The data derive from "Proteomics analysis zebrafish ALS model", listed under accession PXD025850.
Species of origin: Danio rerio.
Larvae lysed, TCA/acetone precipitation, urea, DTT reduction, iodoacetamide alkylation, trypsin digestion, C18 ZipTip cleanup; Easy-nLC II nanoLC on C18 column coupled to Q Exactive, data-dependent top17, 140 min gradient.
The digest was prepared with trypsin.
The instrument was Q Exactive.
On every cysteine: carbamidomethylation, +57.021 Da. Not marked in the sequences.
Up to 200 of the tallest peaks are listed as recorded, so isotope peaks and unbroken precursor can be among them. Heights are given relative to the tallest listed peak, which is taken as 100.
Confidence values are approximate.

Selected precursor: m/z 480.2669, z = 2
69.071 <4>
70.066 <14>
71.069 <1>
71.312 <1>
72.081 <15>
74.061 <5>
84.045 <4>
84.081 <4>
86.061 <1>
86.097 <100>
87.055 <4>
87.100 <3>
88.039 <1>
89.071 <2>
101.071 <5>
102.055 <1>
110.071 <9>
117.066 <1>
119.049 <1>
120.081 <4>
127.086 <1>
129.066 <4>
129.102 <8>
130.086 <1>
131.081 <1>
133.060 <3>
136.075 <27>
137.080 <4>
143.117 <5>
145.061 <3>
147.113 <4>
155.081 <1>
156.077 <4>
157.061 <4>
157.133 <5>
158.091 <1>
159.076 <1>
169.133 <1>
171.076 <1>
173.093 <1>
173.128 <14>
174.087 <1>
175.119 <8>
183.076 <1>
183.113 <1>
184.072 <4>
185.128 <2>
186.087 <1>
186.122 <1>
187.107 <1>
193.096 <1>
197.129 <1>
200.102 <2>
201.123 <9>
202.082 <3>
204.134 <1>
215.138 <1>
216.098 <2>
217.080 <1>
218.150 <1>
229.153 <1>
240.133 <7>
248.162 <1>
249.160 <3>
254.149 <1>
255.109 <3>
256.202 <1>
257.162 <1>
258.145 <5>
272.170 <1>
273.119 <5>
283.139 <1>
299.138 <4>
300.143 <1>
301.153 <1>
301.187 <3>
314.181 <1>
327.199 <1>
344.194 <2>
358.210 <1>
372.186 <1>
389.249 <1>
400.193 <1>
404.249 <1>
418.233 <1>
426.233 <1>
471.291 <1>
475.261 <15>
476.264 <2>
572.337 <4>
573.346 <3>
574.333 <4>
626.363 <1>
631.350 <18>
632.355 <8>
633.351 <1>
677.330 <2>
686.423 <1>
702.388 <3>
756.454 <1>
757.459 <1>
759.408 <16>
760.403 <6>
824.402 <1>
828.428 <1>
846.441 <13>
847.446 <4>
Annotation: {"175.119": "y1 +R", "475.261": "y5", "574.333": "y6 +V", "631.350": "y7 +G", "702.388": "y8 +A", "759.408": "y9 +G", "846.441": "y10 +S", "201.123": "b2 +IS", "258.145": "b3 +G", "158.091": "y1-NH3", "257.162": "y2-NH3", "314.181": "y3-NH3", "828.428": "y10-H2O", "183.113": "b2-H2O", "240.133": "b3-H2O", "173.128": "a2", "101.071": "int GA-CO", "117.066": "int SG-CO", "129.066": "int GA", "145.061": "int SG", "184.072": "int GSG-H2O", "186.087": "int GAG", "202.082": "int GSG", "216.098": "int SGA", "273.119": "int SGAG", "301.153": "int GVGS", "72.081": "immonium V", "86.097": "immonium L/I", "87.100": "immonium L/I 13C", "476.264": "y5 13C", "632.355": "y7 13C", "847.446": "y10 13C"}
ID: ISGAGVGSGVR (confidence 99%)
Molecular formula: C39H70N14O14
Intensity explained: 60%
Bond coverage: 7 of 10
Stretches of unproven order: G7-V10